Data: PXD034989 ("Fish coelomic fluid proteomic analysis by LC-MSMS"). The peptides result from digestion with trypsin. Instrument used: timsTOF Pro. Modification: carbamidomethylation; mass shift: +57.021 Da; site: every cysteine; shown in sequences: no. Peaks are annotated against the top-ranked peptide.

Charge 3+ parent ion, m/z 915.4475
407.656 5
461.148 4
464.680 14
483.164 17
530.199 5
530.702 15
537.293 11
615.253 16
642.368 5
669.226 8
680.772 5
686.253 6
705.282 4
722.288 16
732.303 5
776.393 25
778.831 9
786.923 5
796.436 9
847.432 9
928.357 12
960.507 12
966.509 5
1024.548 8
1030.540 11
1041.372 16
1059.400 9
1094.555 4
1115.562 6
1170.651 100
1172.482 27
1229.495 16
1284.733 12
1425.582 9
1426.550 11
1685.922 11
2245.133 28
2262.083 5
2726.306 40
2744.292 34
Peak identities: 483.164 b5-NH3 | 537.293 y9++ | 642.368 y11++ | 669.226 b7-NH3 | 686.253 b7 | 776.393 y6 | 786.923 y14++ | 847.432 y7 | 928.357 b9 | 960.507 y8 | 1041.372 b10-H2O | 1059.400 b10 | 1094.555 y19++ | 1170.651 y10 | 1172.482 b11 | 1229.495 b12 | 1685.922 y15 | 2245.133 y20 | 2744.292 p
Putative peptide: QPGGCGEQNMIGMTLPLIATHYLDK
Posterior probability: 0.98
Other candidates: none
Mods: only the fixed ones
Calculated monoisotopic mass: 2743.3132 Da
Error: +2.7 ppm
Matched intensity: 63%
Bonds covered: 13 of 24
Neutral mass: 2743.321 Da
Residues the ladder does not order: Q1-C5, Q8-N9, M13-T14, T20-K25